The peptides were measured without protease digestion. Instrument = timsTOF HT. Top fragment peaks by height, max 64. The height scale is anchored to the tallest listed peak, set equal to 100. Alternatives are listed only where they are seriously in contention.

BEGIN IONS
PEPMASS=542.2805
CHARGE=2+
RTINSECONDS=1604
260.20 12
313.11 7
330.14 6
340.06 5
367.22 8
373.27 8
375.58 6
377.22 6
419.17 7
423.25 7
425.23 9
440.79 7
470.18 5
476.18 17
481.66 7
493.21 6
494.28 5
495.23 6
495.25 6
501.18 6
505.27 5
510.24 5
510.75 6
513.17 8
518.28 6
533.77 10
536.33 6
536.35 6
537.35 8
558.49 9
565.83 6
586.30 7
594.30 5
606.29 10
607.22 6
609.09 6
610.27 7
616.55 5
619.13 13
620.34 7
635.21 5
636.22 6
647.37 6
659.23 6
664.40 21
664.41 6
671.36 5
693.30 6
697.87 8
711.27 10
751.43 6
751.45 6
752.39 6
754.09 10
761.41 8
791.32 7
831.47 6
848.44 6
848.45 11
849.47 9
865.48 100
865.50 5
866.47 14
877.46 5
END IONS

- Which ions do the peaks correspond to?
  y2 260.20, internal NSQ 330.14, y6-H2O^2 367.22, y3 373.27, parent-NH3^2 533.77, y4 536.35, y5-NH3 647.37, y5 664.40, b6 711.27, y6 751.43, y7-NH3 848.45, y7 865.48

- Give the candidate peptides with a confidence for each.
  SMNSQYLKL (99%)

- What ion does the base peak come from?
  The ion y7 gives the peak at m/z 865.48; it corresponds to the last 7 residues (NSQYLKL), charge 1+.

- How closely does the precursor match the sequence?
  +3.1 ppm, based on a calculated m/z of 542.2788.